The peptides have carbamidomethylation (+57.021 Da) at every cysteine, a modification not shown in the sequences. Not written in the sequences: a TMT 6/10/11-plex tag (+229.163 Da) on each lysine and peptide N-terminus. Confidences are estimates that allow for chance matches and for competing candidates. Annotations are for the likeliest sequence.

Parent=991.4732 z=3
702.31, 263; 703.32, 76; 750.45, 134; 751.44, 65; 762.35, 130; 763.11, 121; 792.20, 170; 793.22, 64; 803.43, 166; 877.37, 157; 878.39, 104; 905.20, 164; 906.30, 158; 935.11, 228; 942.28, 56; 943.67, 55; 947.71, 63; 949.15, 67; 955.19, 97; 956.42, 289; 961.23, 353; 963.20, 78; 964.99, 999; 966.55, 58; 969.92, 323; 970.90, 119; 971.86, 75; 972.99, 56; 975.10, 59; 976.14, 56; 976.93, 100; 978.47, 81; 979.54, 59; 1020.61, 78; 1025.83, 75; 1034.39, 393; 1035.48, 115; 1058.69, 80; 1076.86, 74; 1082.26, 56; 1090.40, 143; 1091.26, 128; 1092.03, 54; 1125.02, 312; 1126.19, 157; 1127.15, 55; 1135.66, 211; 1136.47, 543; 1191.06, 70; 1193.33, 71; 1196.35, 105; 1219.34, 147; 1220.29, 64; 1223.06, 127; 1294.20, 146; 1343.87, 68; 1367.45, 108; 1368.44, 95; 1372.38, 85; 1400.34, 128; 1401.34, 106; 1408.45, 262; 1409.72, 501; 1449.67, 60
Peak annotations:
792.20 y6
1034.39 y8 +EL
1367.45 y11 +GFE
762.35 y12++ +R
877.37 y14++ +TE
1136.47 y19++
1193.33 y20++ +D
1294.20 y22++ +SN
702.31 b5
1090.40 b9
1219.34 b10 +E
1449.67 b12 +TE
969.92 b16++
1196.35 b20++
803.43 b13++ or b6
905.20 y7 or b15++
703.32 b5 isotope
793.22 y6 isotope
1035.48 y8 isotope
1220.29 b10 isotope
1368.44 y11 isotope
Peptide matches: {"GVSNDTSSLETERGFEELPLCSCR": 0.99}
Mods: only the fixed ones
Formula: C119[13C]4H199N34[15N]O46S2
Calculated monoisotopic mass: 2971.3854 Da
Error: +4.1 ppm
Backbone bonds with an ion: 10 of 23
Organism: Homo sapiens
Stretches of unproven order: G1-V2, S3-N4, T6-L9, T11-E12, G14-E16, E17-L18, P19-L20, C21-R24

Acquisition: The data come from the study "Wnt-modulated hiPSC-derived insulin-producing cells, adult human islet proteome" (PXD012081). Organism of origin: Homo sapiens. Recorded for this sample: run type: fraction series; material: hiPSC-derived pancreatic endocrine cells and adult pancreatic islets (mixed in TMT pool); extract: basic pH reversed-phase peptide fraction. The enzyme used for digestion was trypsin. The fragmentation method was CID, and the measurements were made on Orbitrap Fusion. MS2 resolution: low (0.5 m/z tolerance).